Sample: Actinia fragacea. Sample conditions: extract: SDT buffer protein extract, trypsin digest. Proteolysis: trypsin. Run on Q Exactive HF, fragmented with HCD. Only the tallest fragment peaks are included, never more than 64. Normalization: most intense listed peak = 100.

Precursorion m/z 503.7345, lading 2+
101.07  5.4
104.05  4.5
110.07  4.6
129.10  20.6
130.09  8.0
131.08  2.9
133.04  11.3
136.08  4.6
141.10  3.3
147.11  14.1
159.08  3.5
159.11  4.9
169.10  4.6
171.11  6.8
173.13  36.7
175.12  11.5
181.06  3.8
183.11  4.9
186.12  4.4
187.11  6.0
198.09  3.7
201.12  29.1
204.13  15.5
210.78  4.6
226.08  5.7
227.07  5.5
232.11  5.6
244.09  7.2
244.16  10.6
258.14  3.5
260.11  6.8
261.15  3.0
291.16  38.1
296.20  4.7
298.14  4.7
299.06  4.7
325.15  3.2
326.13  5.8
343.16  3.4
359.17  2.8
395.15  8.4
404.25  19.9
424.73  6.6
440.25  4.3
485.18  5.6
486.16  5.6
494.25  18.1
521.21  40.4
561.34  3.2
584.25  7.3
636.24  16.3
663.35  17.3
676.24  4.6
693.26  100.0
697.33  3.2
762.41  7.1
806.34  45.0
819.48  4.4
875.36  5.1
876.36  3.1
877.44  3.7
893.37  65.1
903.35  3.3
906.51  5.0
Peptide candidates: {"ISIGDGC[+57.0215]ER": "high, 99%"}
PTMs: carbamidomethylation on C7
Molecular formula: C39H67N13O16S
Monoisotopic mass: 1005.4549 Da
Annotation:
101.07  5.4 ?
104.05  4.5 ?
110.07  4.6 ?
129.10  20.6 ?
130.09  8.0 ?
131.08  2.9 ?
133.04  11.3 Imm-C(cam)
136.08  4.6 ?
141.10  3.3 ?
147.11  14.1 ?
159.08  3.5 ?
159.11  4.9 ?
169.10  4.6 ?
171.11  6.8 int IG
173.13  36.7 a2
175.12  11.5 y1
181.06  3.8 ?
183.11  4.9 b2-H2O
186.12  4.4 ?
187.11  6.0 ?
198.09  3.7 ?
201.12  29.1 b2
204.13  15.5 ?
210.78  4.6 ?
226.08  5.7 ?
227.07  5.5 ?
232.11  5.6 ?
244.09  7.2 ?
244.16  10.6 ?
258.14  3.5 int SIG
260.11  6.8 ?
261.15  3.0 ?
291.16  38.1 ?
296.20  4.7 b3-H2O
298.14  4.7 ?
299.06  4.7 ?
325.15  3.2 ?
326.13  5.8 ?
343.16  3.4 int IGDG
359.17  2.8 ?
395.15  8.4 ?
404.25  19.9 ?
424.73  6.6 ?
440.25  4.3 ?
485.18  5.6 ?
486.16  5.6 ?
494.25  18.1 ?
521.21  40.4 y4
561.34  3.2 ?
584.25  7.3 ?
636.24  16.3 y5
663.35  17.3 ?
676.24  4.6 y6-NH3
693.26  100.0 y6
697.33  3.2 ?
762.41  7.1 ?
806.34  45.0 y7
819.48  4.4 ?
875.36  5.1 y8-H2O
876.36  3.1 ?
877.44  3.7 ?
893.37  65.1 y8
903.35  3.3 ?
906.51  5.0 ?